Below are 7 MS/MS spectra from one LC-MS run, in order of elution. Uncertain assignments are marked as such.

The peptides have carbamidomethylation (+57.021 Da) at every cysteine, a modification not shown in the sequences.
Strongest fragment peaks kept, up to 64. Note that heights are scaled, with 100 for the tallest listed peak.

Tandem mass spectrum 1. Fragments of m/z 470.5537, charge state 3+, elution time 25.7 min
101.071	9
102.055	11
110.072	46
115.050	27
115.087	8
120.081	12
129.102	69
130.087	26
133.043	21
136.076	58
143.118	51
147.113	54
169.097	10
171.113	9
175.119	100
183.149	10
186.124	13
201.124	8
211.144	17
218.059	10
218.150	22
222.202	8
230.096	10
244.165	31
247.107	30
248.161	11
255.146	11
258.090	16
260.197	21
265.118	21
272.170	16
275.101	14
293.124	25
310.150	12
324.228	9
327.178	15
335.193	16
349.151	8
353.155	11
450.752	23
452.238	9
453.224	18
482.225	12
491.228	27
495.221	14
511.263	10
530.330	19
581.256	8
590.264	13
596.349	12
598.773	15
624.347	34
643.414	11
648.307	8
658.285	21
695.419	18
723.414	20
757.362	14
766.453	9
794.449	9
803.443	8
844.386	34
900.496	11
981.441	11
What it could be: {"(+43.01)-AVTNHSVYCSTK": "99%"}
Fragment ions:
101.071	9	unassigned
102.055	11	unassigned
110.072	46	immonium H
115.050	27	b(1)
115.087	8	unassigned
120.081	12	unassigned
129.102	69	y(1)-H2O
130.087	26	y(1)-NH3
133.043	21	immonium C(cam)
136.076	58	immonium Y
143.118	51	unassigned
147.113	54	y(1)
169.097	10	unassigned
171.113	9	unassigned
175.119	100	unassigned
183.149	10	unassigned
186.124	13	a(2)
201.124	8	unassigned
211.144	17	unassigned
218.059	10	unassigned
218.150	22	unassigned
222.202	8	unassigned
230.096	10	unassigned
244.165	31	unassigned
247.107	30	unassigned
248.161	11	y(2)
255.146	11	unassigned
258.090	16	unassigned
260.197	21	unassigned
265.118	21	unassigned
272.170	16	unassigned
275.101	14	unassigned
293.124	25	unassigned
310.150	12	unassigned
324.228	9	unassigned
327.178	15	unassigned
335.193	16	y(3)
349.151	8	unassigned
353.155	11	internal TNH
450.752	23	unassigned
452.238	9	unassigned
453.224	18	unassigned
482.225	12	y(8)-H2O++
491.228	27	y(8)++
495.221	14	y(4)
511.263	10	unassigned
530.330	19	unassigned
581.256	8	unassigned
590.264	13	y(10)-NH3++
596.349	12	unassigned
598.773	15	y(10)++
624.347	34	unassigned
643.414	11	unassigned
648.307	8	y(11)++
658.285	21	y(5)
695.419	18	unassigned
723.414	20	unassigned
757.362	14	y(6)
766.453	9	unassigned
794.449	9	unassigned
803.443	8	unassigned
844.386	34	y(7)
900.496	11	unassigned
981.441	11	y(8)

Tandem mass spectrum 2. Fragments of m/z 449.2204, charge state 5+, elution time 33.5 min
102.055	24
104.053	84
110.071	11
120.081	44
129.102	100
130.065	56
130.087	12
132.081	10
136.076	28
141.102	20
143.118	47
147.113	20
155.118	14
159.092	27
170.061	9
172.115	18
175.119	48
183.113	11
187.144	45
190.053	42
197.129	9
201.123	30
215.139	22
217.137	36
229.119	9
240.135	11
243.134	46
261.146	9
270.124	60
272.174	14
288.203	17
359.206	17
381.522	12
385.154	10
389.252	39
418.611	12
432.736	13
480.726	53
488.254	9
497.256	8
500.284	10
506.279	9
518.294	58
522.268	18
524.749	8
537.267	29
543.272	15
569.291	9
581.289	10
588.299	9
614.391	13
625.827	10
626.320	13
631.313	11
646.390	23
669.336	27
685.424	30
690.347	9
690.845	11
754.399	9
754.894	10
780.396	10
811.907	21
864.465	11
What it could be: {"(+42.01)-M(+15.99)LWMDKEKEESMKETLR": "80%", "(+42.01)-MLWM(+15.99)DKEKEESMKETLR": "10%"}
The fragments leave the site open.
Fragment ions (first sequence):
102.055	24	immonium E
104.053	84	immonium M
110.071	11	unassigned
120.081	44	unassigned
129.102	100	unassigned
130.065	56	unassigned
130.087	12	unassigned
132.081	10	unassigned
136.076	28	unassigned
141.102	20	unassigned
143.118	47	unassigned
147.113	20	unassigned
155.118	14	unassigned
159.092	27	immonium W
170.061	9	unassigned
172.115	18	unassigned
175.119	48	y(1)
183.113	11	unassigned
187.144	45	unassigned
190.053	42	b(1)
197.129	9	unassigned
201.123	30	unassigned
215.139	22	unassigned
217.137	36	unassigned
229.119	9	unassigned
240.135	11	unassigned
243.134	46	unassigned
261.146	9	unassigned
270.124	60	unassigned
272.174	14	unassigned
288.203	17	y(2)
359.206	17	unassigned
381.522	12	unassigned
385.154	10	unassigned
389.252	39	y(3)
418.611	12	unassigned
432.736	13	y(7)++
480.726	53	unassigned
488.254	9	y(8)-H2O++
497.256	8	y(8)++
500.284	10	y(4)-H2O
506.279	9	unassigned
518.294	58	y(4)
522.268	18	unassigned
524.749	8	unassigned
537.267	29	unassigned
543.272	15	unassigned
569.291	9	unassigned
581.289	10	unassigned
588.299	9	unassigned
614.391	13	unassigned
625.827	10	y(10)++
626.320	13	unassigned
631.313	11	unassigned
646.390	23	y(5)
669.336	27	unassigned
685.424	30	unassigned
690.347	9	y(11)++
690.845	11	y(11)++ isotope
754.399	9	y(12)++
754.894	10	unassigned
780.396	10	unassigned
811.907	21	y(13)++
864.465	11	y(7)

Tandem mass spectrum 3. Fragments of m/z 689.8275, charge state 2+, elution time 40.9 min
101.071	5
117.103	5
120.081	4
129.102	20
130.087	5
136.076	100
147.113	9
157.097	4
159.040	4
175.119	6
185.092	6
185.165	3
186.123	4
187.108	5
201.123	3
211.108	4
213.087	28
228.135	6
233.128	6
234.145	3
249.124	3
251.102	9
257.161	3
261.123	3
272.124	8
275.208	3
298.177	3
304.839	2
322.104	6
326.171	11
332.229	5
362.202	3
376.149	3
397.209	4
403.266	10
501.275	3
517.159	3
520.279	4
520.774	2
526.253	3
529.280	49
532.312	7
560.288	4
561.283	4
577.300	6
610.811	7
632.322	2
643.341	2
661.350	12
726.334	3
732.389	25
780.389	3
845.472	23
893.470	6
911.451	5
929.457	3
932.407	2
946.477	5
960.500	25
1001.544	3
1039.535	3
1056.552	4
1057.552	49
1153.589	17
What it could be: {"(+43.01)-DYPDLAEEAGKK": "99%"}
Fragment ions:
101.071	5	unassigned
117.103	5	unassigned
120.081	4	unassigned
129.102	20	y(1)-H2O
130.087	5	y(1)-NH3
136.076	100	immonium Y
147.113	9	y(1)
157.097	4	unassigned
159.040	4	b(1)
175.119	6	unassigned
185.092	6	internal PD-CO
185.165	3	unassigned
186.123	4	internal GK
187.108	5	unassigned
201.123	3	unassigned
211.108	4	unassigned
213.087	28	internal PD
228.135	6	unassigned
233.128	6	internal YP-CO
234.145	3	unassigned
249.124	3	unassigned
251.102	9	unassigned
257.161	3	internal AGK
261.123	3	internal YP
272.124	8	unassigned
275.208	3	y(2)
298.177	3	unassigned
304.839	2	unassigned
322.104	6	b(2)
326.171	11	internal PDL
332.229	5	y(3)
362.202	3	unassigned
376.149	3	internal YPD
397.209	4	internal PDLA
403.266	10	y(4)
501.275	3	unassigned
517.159	3	unassigned
520.279	4	y(10)-H2O++
520.774	2	unassigned
526.253	3	internal PDLAE
529.280	49	y(10)++
532.312	7	y(5)
560.288	4	unassigned
561.283	4	unassigned
577.300	6	unassigned
610.811	7	y(11)++
632.322	2	unassigned
643.341	2	y(6)-H2O
661.350	12	y(6)
726.334	3	unassigned
732.389	25	y(7)
780.389	3	unassigned
845.472	23	y(8)
893.470	6	unassigned
911.451	5	unassigned
929.457	3	unassigned
932.407	2	unassigned
946.477	5	unassigned
960.500	25	y(9)
1001.544	3	unassigned
1039.535	3	y(10)-H2O
1056.552	4	unassigned
1057.552	49	y(10)
1153.589	17	unassigned

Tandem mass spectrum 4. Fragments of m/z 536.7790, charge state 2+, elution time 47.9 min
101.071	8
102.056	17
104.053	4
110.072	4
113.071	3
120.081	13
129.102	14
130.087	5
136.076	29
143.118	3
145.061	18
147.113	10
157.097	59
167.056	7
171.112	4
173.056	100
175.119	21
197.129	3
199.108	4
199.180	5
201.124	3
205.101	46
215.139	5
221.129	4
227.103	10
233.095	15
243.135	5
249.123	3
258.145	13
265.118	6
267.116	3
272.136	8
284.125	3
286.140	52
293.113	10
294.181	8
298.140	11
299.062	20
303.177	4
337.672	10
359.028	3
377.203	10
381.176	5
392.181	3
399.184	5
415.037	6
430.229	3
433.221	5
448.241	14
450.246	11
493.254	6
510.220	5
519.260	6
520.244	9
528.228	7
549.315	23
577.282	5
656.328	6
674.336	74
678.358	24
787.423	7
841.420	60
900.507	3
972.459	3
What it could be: {"(+43.01)-ELIPEATEK": "99%"}
Fragment ions:
101.071	8	unassigned
102.056	17	immonium E
104.053	4	unassigned
110.072	4	unassigned
113.071	3	unassigned
120.081	13	unassigned
129.102	14	y(1)-H2O
130.087	5	y(1)-NH3
136.076	29	unassigned
143.118	3	unassigned
145.061	18	a(1)
147.113	10	y(1)
157.097	59	unassigned
167.056	7	unassigned
171.112	4	unassigned
173.056	100	b(1)
175.119	21	unassigned
197.129	3	unassigned
199.108	4	internal PE-CO
199.180	5	unassigned
201.124	3	unassigned
205.101	46	unassigned
215.139	5	unassigned
221.129	4	unassigned
227.103	10	internal PE
233.095	15	unassigned
243.135	5	unassigned
249.123	3	unassigned
258.145	13	a(2)
265.118	6	unassigned
267.116	3	unassigned
272.136	8	unassigned
284.125	3	unassigned
286.140	52	b(2)
293.113	10	unassigned
294.181	8	unassigned
298.140	11	internal PEA
299.062	20	unassigned
303.177	4	unassigned
337.672	10	y(6)++
359.028	3	unassigned
377.203	10	y(3)
381.176	5	unassigned
392.181	3	unassigned
399.184	5	unassigned
415.037	6	unassigned
430.229	3	y(4)-H2O
433.221	5	unassigned
448.241	14	y(4)
450.246	11	unassigned
493.254	6	unassigned
510.220	5	unassigned
519.260	6	unassigned
520.244	9	unassigned
528.228	7	internal PEATE
549.315	23	unassigned
577.282	5	y(5)
656.328	6	y(6)-H2O
674.336	74	y(6)
678.358	24	unassigned
787.423	7	y(7)
841.420	60	unassigned
900.507	3	y(8)
972.459	3	unassigned
Another precursor seems to contribute: TMYEVFQR/2 at m/z 537.26, with y(1) (175.119), b(2) (233.095), y(2) (303.177), y(3) (450.246), y(4) (549.315), y(5) (678.358), y(6) (841.420), y(7) (972.459)

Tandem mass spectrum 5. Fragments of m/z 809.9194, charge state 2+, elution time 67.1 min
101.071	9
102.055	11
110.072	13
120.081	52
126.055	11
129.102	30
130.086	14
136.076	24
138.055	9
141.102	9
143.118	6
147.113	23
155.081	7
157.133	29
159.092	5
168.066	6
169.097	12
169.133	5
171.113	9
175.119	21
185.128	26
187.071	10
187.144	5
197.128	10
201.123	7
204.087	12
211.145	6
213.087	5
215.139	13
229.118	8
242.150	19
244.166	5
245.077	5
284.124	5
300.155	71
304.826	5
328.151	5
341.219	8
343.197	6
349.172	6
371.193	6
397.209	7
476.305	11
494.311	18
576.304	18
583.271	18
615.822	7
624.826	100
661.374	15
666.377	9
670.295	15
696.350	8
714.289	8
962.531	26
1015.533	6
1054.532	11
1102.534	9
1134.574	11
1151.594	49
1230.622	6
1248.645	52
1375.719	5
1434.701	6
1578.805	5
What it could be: {"ALN(+0.98)APPGTSLISFSDK": "99%"}
Fragment ions:
101.071	9	unassigned
102.055	11	unassigned
110.072	13	unassigned
120.081	52	immonium F
126.055	11	unassigned
129.102	30	y(1)-H2O
130.086	14	y(1)-NH3
136.076	24	unassigned
138.055	9	unassigned
141.102	9	internal AP-CO
143.118	6	unassigned
147.113	23	y(1)
155.081	7	internal PG
157.133	29	a(2)
159.092	5	unassigned
168.066	6	unassigned
169.097	12	internal AP
169.133	5	unassigned
171.113	9	unassigned
175.119	21	unassigned
185.128	26	b(2)
187.071	10	internal N(+0.98)A
187.144	5	unassigned
197.128	10	unassigned
201.123	7	internal SL
204.087	12	unassigned
211.145	6	unassigned
213.087	5	unassigned
215.139	13	unassigned
229.118	8	internal LN(+0.98)
242.150	19	unassigned
244.166	5	unassigned
245.077	5	unassigned
284.124	5	internal N(+0.98)AP
300.155	71	b(3)
304.826	5	unassigned
328.151	5	unassigned
341.219	8	unassigned
343.197	6	a(4)
349.172	6	y(3)
371.193	6	b(4)
397.209	7	internal LN(+0.98)AP
476.305	11	unassigned
494.311	18	unassigned
576.304	18	y(11)++
583.271	18	y(5)
615.822	7	y(12)-H2O++
624.826	100	y(12)++
661.374	15	unassigned
666.377	9	unassigned
670.295	15	unassigned
696.350	8	y(6)
714.289	8	unassigned
962.531	26	unassigned
1015.533	6	unassigned
1054.532	11	y(10)
1102.534	9	unassigned
1134.574	11	y(11)-NH3
1151.594	49	y(11)
1230.622	6	unassigned
1248.645	52	y(12)
1375.719	5	unassigned
1434.701	6	y(14)
1578.805	5	unassigned

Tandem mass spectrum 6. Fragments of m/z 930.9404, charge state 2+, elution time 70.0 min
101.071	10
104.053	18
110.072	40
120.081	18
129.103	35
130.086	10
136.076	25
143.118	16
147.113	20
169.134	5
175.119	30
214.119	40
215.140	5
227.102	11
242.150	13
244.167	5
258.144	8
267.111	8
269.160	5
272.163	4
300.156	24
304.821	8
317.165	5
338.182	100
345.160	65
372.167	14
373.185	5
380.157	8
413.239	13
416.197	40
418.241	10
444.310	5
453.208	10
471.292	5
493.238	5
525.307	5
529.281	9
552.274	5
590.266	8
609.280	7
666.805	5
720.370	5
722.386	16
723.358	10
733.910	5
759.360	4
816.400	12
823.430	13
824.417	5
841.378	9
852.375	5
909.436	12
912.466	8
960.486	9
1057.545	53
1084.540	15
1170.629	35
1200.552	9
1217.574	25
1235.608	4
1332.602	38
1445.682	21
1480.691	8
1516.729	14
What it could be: {"(+43.01)-GLMAIDCPHTGIVDYR": "99%"}
Fragment ions:
101.071	10	unassigned
104.053	18	immonium M
110.072	40	immonium H
120.081	18	unassigned
129.103	35	unassigned
130.086	10	unassigned
136.076	25	immonium Y
143.118	16	unassigned
147.113	20	unassigned
169.134	5	unassigned
175.119	30	y(1)
214.119	40	b(2)
215.140	5	unassigned
227.102	11	unassigned
242.150	13	unassigned
244.167	5	unassigned
258.144	8	unassigned
267.111	8	unassigned
269.160	5	unassigned
272.163	4	internal TGI
300.156	24	internal AID
304.821	8	unassigned
317.165	5	a(3)
338.182	100	y(2)
345.160	65	b(3)
372.167	14	unassigned
373.185	5	unassigned
380.157	8	unassigned
413.239	13	unassigned
416.197	40	b(4)
418.241	10	unassigned
444.310	5	unassigned
453.208	10	y(3)
471.292	5	unassigned
493.238	5	unassigned
525.307	5	unassigned
529.281	9	b(5)
552.274	5	y(4)
590.266	8	unassigned
609.280	7	unassigned
666.805	5	y(11)++
720.370	5	unassigned
722.386	16	y(6)
723.358	10	unassigned
733.910	5	unassigned
759.360	4	unassigned
816.400	12	unassigned
823.430	13	y(7)
824.417	5	unassigned
841.378	9	unassigned
852.375	5	unassigned
909.436	12	unassigned
912.466	8	unassigned
960.486	9	y(8)
1057.545	53	y(9)
1084.540	15	unassigned
1170.629	35	unassigned
1200.552	9	y(10)-NH3
1217.574	25	y(10)
1235.608	4	unassigned
1332.602	38	y(11)
1445.682	21	y(12)
1480.691	8	unassigned
1516.729	14	y(13)

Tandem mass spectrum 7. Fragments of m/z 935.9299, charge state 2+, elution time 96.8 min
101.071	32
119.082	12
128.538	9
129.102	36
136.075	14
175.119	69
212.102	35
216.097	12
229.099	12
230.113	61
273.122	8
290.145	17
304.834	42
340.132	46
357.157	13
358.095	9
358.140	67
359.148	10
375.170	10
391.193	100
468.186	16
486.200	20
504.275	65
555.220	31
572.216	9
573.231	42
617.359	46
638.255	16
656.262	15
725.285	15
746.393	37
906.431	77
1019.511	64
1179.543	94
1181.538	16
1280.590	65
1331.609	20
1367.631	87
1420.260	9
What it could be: {"CLTQSTCLCELLTDR selected as M+1": "90%"}
Fragment ions:
101.071	32	immonium Q
119.082	12	unassigned
128.538	9	unassigned
129.102	36	unassigned
136.075	14	unassigned
175.119	69	y(1)
212.102	35	internal TQ-H2O
216.097	12	internal QS
229.099	12	unassigned
230.113	61	internal TQ
273.122	8	y(2)-NH3
290.145	17	y(2)
304.834	42	unassigned
340.132	46	unassigned
357.157	13	b(3)-H2O
358.095	9	unassigned
358.140	67	unassigned
359.148	10	unassigned
375.170	10	b(3)
391.193	100	y(3)
468.186	16	unassigned
486.200	20	b(4)-NH3
504.275	65	y(4)
555.220	31	unassigned
572.216	9	unassigned
573.231	42	b(5)-NH3
617.359	46	y(5)
638.255	16	unassigned
656.262	15	unassigned
725.285	15	unassigned
746.393	37	y(6)
906.431	77	y(7)
1019.511	64	y(8)
1179.543	94	y(9)
1181.538	16	unassigned
1280.590	65	y(10)
1331.609	20	unassigned
1367.631	87	y(11)
1420.260	9	unassigned

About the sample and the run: The sample originates from Homo sapiens. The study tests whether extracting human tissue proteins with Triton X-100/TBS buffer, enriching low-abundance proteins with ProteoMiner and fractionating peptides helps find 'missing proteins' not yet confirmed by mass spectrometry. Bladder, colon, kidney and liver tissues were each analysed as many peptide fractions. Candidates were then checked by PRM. Sample details: material: liver tissue; method: LC-MS/MS, Q Exactive HF. Peptides were produced with trypsin as the protease. MS2 fragmentation method: HCD.